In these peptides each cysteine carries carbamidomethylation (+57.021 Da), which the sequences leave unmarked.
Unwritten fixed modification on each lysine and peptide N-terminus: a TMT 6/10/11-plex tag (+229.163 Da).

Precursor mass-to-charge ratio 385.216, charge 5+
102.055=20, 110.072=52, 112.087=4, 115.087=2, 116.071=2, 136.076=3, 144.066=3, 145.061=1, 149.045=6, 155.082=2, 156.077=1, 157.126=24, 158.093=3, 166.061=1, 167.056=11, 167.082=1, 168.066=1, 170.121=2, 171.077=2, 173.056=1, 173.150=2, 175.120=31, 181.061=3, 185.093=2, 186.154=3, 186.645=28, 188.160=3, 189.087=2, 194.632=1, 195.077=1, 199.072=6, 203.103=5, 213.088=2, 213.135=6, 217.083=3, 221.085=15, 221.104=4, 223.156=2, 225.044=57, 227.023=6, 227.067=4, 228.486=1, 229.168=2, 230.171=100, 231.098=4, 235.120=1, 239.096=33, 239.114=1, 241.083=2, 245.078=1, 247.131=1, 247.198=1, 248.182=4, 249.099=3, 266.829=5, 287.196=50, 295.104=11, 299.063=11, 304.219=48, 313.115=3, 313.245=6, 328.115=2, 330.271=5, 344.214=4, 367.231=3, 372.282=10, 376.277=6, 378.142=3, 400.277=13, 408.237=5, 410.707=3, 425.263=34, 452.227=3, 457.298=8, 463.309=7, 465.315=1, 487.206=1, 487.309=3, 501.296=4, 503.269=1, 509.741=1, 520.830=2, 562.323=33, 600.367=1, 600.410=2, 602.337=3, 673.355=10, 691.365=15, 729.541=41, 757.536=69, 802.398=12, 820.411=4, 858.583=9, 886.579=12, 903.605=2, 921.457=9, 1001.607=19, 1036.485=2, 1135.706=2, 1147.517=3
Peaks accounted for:
cleaved tag: 230.171
b3: 757.536
imm. H: 110.072
a3: 729.541
y3: 425.263
y4: 562.323
y1: 175.120
imm. E: 102.055
b5: 1001.607
y5: 691.365
b2: 400.277
b4: 886.579
y6-H2O: 802.398
a2: 372.282
y5-H2O: 673.355
y7: 921.457
a4: 858.583
y3²⁺: 213.135
int. DT-H2O: 199.072
int. TE-CO: 203.103
y3-NH3: 408.237
y6: 820.411
int. TE: 231.098
int. ED-H2O: 227.067
imm. R-NH3: 112.087
y1-NH3: 158.093
y9-H2O: 1147.517
y6²⁺: 410.707
int. DT: 217.083
int. KE: 487.309
y7-H2O²⁺: 452.227
int. KED: 602.337
int. DT-CO: 189.087
y8: 1036.485
int. TE-H2O: 213.088
int. ED: 245.078
y8-H2O²⁺: 509.741
Suggested sequence: GIKEDTEEHHLR (confident)
Monoisotopic mass: 1921.0423 Da; Explained intensity: 56%; Bond coverage: 9 of 11

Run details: The sample is from Homo sapiens. The proteins had been digested by trypsin. Instrument used: Q Exactive HF-X. Fragment m/z values are singly charged equivalents where a charge could be assigned, and as recorded otherwise.